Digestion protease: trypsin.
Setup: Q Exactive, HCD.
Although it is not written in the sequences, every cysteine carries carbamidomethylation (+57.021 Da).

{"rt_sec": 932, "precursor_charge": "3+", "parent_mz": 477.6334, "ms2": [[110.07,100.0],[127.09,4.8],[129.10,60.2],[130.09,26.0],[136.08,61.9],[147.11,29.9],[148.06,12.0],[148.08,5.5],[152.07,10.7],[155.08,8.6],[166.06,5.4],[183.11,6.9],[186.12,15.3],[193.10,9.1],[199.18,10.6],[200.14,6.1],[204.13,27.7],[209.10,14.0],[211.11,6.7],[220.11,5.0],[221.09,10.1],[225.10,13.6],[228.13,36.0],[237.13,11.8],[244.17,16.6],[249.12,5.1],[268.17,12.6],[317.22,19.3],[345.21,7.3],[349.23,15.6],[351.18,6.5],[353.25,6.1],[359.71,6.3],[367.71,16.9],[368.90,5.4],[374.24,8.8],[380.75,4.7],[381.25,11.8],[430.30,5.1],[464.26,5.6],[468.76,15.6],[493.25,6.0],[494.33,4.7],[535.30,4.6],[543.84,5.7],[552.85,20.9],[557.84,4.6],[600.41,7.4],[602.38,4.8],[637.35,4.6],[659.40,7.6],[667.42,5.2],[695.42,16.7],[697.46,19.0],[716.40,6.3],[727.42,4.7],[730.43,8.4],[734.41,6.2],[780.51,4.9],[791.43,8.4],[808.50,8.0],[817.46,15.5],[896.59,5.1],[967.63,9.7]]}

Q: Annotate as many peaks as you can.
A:
y1: 147.11
y2: 204.13
y3: 317.22
y4: 430.30
y6: 600.41
y7: 697.46
y7(2+): 349.23
y9: 896.59
y10: 967.63
y11(2+): 552.85
y11(3+): 368.90
y12(2+): 602.38
y13(2+): 659.40
b2: 228.13
b4: 464.26
b5: 535.30
b11(2+): 557.84
y1-18: 129.10
y1-17: 130.09
y2-18: 186.12
b2-17: 211.11
a2: 200.14
internal PG-28: 127.09
internal PG: 155.08
internal HA: 209.10
internal VH: 237.13
internal PGL: 268.17
internal NVH: 351.18
internal PGLI: 381.25
internal PGLII: 494.33
immonium H: 110.07

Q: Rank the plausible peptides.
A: INVHAAKPGLIIGK
Probability correct: 99%